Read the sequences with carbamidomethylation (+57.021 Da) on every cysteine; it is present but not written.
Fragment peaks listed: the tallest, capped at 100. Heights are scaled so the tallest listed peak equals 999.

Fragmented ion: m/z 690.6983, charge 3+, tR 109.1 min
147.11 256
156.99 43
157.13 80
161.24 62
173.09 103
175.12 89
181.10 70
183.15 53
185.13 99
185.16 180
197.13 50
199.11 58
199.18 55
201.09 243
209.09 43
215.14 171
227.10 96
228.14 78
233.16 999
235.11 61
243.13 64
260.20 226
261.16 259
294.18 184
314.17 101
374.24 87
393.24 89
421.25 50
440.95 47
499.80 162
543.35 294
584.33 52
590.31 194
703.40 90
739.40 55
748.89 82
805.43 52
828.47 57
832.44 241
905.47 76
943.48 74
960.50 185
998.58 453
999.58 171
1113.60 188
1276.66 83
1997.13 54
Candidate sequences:
  FIAEIGYYDPTKEPSVIK (secure)
PTMs: none
Calculated mass: 2069.0721 Da
Share of listed intensity explained: 65%
Neutral mass: 2069.073 Da
Stretches of unproven order: F1-I2, A3-E4, G6-Y7, P10-E13, P14-V16
What each peak is:
233.16 → a2
998.58 → y9
543.35 → y5
261.16 → b2
147.11 → y1
201.09 → int(AE)
260.20 → y2
1113.60 → y10
215.14 → y4-NH3++
499.80 → y9++
173.09 → int(AE-CO)
314.17 → int(IAE)
185.13 → int(IA)
227.10 → int(EP)
1276.66 → y11
748.89 → y13++
157.13 → int(IA-CO)
905.47 → y16++
181.10 → int(PT-H2O)
243.13 → int(EI)
199.11 → int(PT)
805.43 → y14++
209.09 → int(EP-H2O)

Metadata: The sample was digested using trypsin. Instrument for these spectra: Q Exactive HF.